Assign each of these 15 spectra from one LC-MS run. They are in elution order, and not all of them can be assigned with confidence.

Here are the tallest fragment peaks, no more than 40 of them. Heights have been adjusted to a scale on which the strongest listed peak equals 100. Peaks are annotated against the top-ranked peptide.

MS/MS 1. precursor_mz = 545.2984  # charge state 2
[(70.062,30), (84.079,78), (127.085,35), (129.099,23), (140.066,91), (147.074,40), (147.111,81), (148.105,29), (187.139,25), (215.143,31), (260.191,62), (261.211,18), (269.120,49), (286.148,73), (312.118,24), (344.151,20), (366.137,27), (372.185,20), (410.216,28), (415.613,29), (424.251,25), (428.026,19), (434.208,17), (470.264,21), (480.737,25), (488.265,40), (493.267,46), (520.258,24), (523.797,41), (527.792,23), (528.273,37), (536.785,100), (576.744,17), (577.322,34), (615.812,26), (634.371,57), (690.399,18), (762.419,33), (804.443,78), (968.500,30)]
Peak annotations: 147.111 (y1) | 260.191 (y2) | 577.322 (y5) | 690.399 (y6) | 804.443 (y7) | 488.265 (y8^2) | 286.148 (b2) | 269.120 (b2-17) | 536.785 (prec-17^2) | 84.079 (Imm-K-17)
First choice: NK[Carbamyl]NITTDIK (confidence 0.90)
Molecular formula: C45H80N14O17 | Neutral mass: 1088.582 Da | Stretches of unproven order: T5-D7

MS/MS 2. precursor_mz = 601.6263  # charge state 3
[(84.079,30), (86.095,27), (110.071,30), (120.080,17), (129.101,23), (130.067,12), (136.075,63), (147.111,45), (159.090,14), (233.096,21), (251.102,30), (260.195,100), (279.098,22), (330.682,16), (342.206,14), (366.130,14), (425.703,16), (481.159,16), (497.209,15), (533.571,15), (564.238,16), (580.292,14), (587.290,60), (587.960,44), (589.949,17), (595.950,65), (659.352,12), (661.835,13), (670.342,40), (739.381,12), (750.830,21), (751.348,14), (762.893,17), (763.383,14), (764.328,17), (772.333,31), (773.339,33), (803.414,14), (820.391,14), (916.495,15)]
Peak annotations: 147.111 (y1) | 260.195 (y2) | 659.352 (y5) | 762.893 (y12^2) | 820.391 (y13^2) | 279.098 (b2) | 366.130 (b3) | 772.333 (b12^2) | 129.101 (y1-18) | 564.238 (b9-17^2) | 251.102 (a2) | 595.950 (prec-17^3) | 84.079 (Imm-K-17) | 86.095 (Imm-L/I) | 110.071 (Imm-H) | 120.080 (Imm-F) | 136.075 (Imm-Y) | 159.090 (Imm-W)
First choice: YDSVHGQWK[Carbamyl]HFDLK (confidence 0.30)
Neutral mass: 1801.857 Da

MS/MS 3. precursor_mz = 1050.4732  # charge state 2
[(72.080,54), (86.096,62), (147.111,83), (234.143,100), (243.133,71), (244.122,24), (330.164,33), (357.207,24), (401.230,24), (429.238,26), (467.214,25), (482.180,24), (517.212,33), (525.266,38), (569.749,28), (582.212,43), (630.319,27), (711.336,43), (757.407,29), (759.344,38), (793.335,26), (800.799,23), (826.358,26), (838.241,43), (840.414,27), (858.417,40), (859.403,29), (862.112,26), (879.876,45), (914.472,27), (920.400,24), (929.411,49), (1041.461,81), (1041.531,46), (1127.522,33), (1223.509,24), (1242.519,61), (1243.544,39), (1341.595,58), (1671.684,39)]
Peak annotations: 147.111 (y1) | 234.143 (y2) | 525.266 (y4) | 711.336 (y6) | 826.358 (y7) | 1127.522 (y10) | 1242.519 (y11) | 1341.595 (y12) | 1671.684 (y16) | 879.876 (y17^2) | 929.411 (y18^2) | 243.133 (b2) | 429.238 (b4) | 630.319 (b7) | 759.344 (b8) | 858.417 (b9) | 920.400 (y18-18^2) | 840.414 (b9-18) | 1041.461 (prec-18^2) | 72.080 (Imm-V) | 86.096 (Imm-L/I)
First choice: LEVSSGGEVN[Deamidated]GLMDADQYSK (confidence 0.80)
Neutral mass: 2098.932 Da

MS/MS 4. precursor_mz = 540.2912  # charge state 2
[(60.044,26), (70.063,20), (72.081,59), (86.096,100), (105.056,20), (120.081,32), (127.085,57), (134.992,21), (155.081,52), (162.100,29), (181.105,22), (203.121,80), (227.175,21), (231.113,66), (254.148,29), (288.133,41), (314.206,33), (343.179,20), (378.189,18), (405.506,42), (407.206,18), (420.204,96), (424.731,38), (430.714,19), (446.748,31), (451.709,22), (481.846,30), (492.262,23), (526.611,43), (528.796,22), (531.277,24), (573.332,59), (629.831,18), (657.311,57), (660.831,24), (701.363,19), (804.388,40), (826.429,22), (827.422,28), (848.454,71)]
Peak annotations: no ion series assigned
First choice: unassigned
Neutral mass: 1078.568 Da

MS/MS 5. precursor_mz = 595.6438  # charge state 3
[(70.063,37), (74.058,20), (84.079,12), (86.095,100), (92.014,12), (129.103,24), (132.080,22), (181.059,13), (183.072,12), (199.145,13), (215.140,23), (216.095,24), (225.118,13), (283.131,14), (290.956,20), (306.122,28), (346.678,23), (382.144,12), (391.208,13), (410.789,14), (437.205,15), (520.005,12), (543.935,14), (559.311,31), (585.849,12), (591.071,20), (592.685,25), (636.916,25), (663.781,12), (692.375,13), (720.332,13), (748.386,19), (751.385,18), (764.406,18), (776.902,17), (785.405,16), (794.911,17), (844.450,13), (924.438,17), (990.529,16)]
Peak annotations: 74.058 (y1^2) | 748.386 (y6) | 990.529 (y8) | 785.405 (y14^2) | 216.095 (b2) | 924.438 (b9) | 844.450 (y7-17) | 692.375 (y12-18^2) | 776.902 (y14-17^2) | 70.063 (Imm-P) | 84.079 (Imm-K-17) | 86.095 (Imm-L/I)
First choice: TNPANPSIELGPEFK[Carbamyl]K (confidence 0.15); else TNPANPSIELGPEFKK[Carbamyl] (confidence 0.10)
The peaks do not settle the modification site.
Neutral mass: 1783.910 Da

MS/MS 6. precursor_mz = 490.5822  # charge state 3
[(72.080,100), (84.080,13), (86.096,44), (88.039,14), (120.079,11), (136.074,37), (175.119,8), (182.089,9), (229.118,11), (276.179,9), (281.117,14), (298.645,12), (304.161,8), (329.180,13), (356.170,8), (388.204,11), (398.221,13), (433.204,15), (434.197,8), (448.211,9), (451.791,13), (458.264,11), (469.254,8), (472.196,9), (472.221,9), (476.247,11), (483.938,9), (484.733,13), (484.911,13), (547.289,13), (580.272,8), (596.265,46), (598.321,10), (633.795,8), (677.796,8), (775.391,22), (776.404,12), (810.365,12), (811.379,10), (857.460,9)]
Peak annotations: 175.119 (y1) | 304.161 (y2) | 433.204 (y3) | 596.265 (y4) | 810.365 (y6) | 547.289 (b4) | 775.391 (b6) | 388.204 (b6^2) | 484.911 (prec-17^3) | 229.118 (int. LD) | 72.080 (Imm-V) | 86.096 (Imm-L/I) | 88.039 (Imm-D) | 120.079 (Imm-F) | 136.074 (Imm-Y)
First choice: FEK[Carbamyl]VLDVYEER (confidence 0.45); else [Carbamyl]-FEKVLDVYEER (confidence 0.40)
The peaks do not settle the modification site.
Neutral mass: 1468.725 Da

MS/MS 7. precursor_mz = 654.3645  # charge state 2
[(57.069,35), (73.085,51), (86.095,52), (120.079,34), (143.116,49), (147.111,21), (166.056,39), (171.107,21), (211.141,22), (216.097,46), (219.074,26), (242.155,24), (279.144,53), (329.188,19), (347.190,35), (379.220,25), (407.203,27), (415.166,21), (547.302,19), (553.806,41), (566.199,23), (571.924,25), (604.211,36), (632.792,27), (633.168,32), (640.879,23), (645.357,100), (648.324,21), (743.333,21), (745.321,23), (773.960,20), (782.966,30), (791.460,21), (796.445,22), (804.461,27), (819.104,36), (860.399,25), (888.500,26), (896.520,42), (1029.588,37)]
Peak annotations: 147.111 (y1) | 347.190 (y3) | 547.302 (y5) | 1029.588 (y9) | 279.144 (b2) | 407.203 (b3) | 329.188 (y3-18) | 645.357 (prec-18^2) | 86.095 (Imm-L/I)
First choice: [Formyl]-HIQQLLTVAEK (confidence 0.70)
Neutral mass: 1306.714 Da

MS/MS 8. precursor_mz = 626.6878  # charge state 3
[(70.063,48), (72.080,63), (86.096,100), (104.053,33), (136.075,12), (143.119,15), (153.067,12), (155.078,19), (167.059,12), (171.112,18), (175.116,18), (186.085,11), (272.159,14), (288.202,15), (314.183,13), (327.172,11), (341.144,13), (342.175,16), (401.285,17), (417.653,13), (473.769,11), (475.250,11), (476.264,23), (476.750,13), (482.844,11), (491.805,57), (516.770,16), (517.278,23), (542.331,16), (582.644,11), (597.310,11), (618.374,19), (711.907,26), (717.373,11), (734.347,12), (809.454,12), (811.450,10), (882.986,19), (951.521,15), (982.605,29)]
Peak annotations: 951.521 (y8) | 476.264 (y8^2) | 711.907 (y13^2) | 171.112 (b2) | 342.175 (b4) | 517.278 (y9-17^2) | 809.454 (b9-18) | 143.119 (a2) | 314.183 (a4) | 272.159 (int. LTG) | 70.063 (Imm-P) | 72.080 (Imm-V) | 86.096 (Imm-L/I)
First choice: LGGNLLTGTVPSEIQHLK via the M+1 peak (confidence 0.45)
Neutral mass: 1877.042 Da (M+1 peak)

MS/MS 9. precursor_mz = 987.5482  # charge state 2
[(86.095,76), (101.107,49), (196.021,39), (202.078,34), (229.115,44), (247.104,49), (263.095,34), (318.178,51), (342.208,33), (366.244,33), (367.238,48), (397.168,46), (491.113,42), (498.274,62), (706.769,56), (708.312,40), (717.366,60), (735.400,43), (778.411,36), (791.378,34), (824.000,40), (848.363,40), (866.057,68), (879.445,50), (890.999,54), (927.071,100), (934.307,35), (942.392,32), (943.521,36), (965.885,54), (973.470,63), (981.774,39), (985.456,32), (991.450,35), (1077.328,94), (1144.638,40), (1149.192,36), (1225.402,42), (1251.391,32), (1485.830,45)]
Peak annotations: 717.366 (y6) | 1144.638 (b10) | 1485.830 (b13) | 366.244 (b3-17) | 86.095 (Imm-L/I) | 101.107 (Imm-K)
First choice: ILRPDATYTILIDNVEK (confidence 0.60)
Neutral mass: 1973.082 Da

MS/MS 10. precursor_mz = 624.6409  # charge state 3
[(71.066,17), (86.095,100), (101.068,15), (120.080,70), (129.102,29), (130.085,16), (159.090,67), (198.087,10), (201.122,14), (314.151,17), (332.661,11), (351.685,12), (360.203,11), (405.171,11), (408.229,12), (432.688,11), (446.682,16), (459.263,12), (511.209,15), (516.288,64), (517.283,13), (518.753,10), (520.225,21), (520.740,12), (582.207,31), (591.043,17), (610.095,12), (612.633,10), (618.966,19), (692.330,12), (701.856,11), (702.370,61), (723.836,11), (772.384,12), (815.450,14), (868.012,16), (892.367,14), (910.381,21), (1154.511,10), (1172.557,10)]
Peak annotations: 360.203 (y3) | 459.263 (y4) | 516.288 (y5) | 702.370 (y6) | 351.685 (y6^2) | 815.450 (y7) | 408.229 (y7^2) | 582.207 (b5) | 405.171 (b7^2) | 910.381 (b8) | 892.367 (b8-18) | 520.225 (b9-18^2) | 618.966 (prec-17^3) | 86.095 (Imm-L/I) | 120.080 (Imm-F) | 159.090 (Imm-W)
First choice: [Formyl]-HETADINTFLWGVANR (confidence 0.70); else HET[Formyl]ADINTFLWGVANR (confidence 0.10)
The peaks do not settle the modification site.
Neutral mass: 1870.901 Da

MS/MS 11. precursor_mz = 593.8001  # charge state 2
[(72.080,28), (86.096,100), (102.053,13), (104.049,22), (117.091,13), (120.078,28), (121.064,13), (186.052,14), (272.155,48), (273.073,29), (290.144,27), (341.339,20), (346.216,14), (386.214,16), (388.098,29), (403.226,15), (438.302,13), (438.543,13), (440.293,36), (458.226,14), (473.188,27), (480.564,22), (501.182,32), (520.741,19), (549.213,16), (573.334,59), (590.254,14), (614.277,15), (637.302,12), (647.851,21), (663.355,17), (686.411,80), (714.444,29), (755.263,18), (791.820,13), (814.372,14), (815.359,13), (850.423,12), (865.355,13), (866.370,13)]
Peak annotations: 290.144 (y2) | 403.226 (y3) | 573.334 (y5) | 686.411 (y6) | 273.073 (b2) | 388.098 (b3) | 501.182 (b4) | 614.277 (b5) | 473.188 (a4) | 86.096 (Imm-L/I) | 102.053 (Imm-E)
First choice: [Formyl]-EDDILGILRD (confidence 0.85)
Molecular formula: C50H83N13O20 | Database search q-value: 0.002 | Neutral mass: 1185.586 Da | Stretches of unproven order: E1-D2, G6-I7, R9-D10

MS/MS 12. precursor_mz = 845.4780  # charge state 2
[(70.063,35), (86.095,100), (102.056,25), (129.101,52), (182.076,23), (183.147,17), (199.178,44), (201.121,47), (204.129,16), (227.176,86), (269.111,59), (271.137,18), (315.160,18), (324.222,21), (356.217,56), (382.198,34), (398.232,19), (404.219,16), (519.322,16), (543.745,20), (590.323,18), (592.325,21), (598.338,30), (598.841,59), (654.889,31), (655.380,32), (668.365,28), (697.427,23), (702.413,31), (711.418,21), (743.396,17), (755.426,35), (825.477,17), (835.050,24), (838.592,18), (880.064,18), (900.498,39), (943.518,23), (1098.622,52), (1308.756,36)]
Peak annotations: 269.111 (y2) | 382.198 (y3) | 592.325 (y5) | 227.176 (b2) | 356.217 (b3) | 1098.622 (b9) | 598.338 (b10^2) | 1308.756 (b11) | 654.889 (b11^2) | 711.418 (b12^2) | 702.413 (b12-18^2) | 199.178 (a2) | 70.063 (Imm-P) | 86.095 (Imm-L/I) | 102.056 (Imm-E)
First choice: LLEPIKEQFPIISY (confidence 0.60); else LLEPIKEQFPILSY (confidence 0.20)
These differ only by I and L, which have the same mass.
Neutral mass: 1688.941 Da

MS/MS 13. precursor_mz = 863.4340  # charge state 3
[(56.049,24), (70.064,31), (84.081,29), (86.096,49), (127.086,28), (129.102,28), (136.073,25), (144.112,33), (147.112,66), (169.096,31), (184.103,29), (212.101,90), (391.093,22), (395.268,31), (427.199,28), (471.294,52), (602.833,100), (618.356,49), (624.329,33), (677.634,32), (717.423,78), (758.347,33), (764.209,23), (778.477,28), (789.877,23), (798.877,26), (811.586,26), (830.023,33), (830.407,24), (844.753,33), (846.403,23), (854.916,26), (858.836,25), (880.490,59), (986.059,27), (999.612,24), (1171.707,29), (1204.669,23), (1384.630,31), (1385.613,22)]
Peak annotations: no ion series assigned
First choice: none found
Neutral mass: 2587.280 Da

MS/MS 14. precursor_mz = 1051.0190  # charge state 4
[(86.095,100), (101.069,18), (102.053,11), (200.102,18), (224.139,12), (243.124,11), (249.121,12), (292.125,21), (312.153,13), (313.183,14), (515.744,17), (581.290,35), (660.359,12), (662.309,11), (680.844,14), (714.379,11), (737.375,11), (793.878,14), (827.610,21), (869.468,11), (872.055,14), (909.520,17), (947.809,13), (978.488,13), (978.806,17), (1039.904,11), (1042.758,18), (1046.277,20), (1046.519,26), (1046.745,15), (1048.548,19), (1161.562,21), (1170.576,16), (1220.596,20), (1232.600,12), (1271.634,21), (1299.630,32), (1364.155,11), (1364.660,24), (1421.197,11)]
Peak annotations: 660.359 (y6) | 1048.548 (y19^2) | 1170.576 (y21^2) | 1271.634 (y23^2) | 1364.660 (y25^2) | 1421.197 (y26^2) | 947.809 (y26^3) | 292.125 (b3) | 662.309 (b6) | 1161.562 (b11) | 1232.600 (b12) | 1046.519 (prec-18^4) | 1046.745 (prec-17^4) | 200.102 (int. AQ) | 86.095 (Imm-L/I)
First choice: YGAIQEVESAIAQLEGTTDEN[Deamidated]LMLTETVGPEHIAEVVSR (confidence 0.45)
Neutral mass: 4200.047 Da

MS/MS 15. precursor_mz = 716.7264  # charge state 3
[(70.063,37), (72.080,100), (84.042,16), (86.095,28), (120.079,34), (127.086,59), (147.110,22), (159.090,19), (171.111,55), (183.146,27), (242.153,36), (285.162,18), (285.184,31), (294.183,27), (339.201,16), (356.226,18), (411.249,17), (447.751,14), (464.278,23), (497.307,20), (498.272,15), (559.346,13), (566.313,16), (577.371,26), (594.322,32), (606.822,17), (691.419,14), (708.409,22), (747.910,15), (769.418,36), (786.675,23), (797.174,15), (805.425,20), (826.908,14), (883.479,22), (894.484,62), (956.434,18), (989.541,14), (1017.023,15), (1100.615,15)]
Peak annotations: 147.110 (y1) | 294.183 (y2) | 464.278 (y4) | 577.371 (y5) | 894.484 (y7) | 447.751 (y7^2) | 606.822 (y9^2) | 769.418 (y12^2) | 989.541 (y17^2) | 171.111 (b2) | 242.153 (b3) | 497.307 (b6) | 708.409 (b8) | 594.322 (b7-17) | 70.063 (Imm-P) | 72.080 (Imm-V) | 86.095 (Imm-L/I) | 120.079 (Imm-F) | 159.090 (Imm-W)
First choice: VAAAALNPIDFK[Carbamyl]WMLGLFK (confidence 0.85)
Molecular formula: C103H158N24O24S | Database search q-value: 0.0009 | Neutral mass: 2147.157 Da | Stretches of unproven order: V1-A2, A4-L6, I9-D10, F11-K12, W13-M14, G16-L17

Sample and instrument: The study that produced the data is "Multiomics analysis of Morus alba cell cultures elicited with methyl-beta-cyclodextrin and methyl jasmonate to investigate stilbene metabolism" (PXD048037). Species sampled: Morus alba. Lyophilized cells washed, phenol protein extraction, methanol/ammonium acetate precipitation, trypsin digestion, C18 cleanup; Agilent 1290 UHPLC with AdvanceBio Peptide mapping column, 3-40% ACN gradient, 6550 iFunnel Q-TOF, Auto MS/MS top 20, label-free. Conditions of this sample: material: suspension culture cells; extract: total protein, phenol extraction, tryptic digest. Proteins were proteolysed with trypsin. Recorded with CID fragmentation (instrument: 6550 iFunnel Q-TOF LC/MS).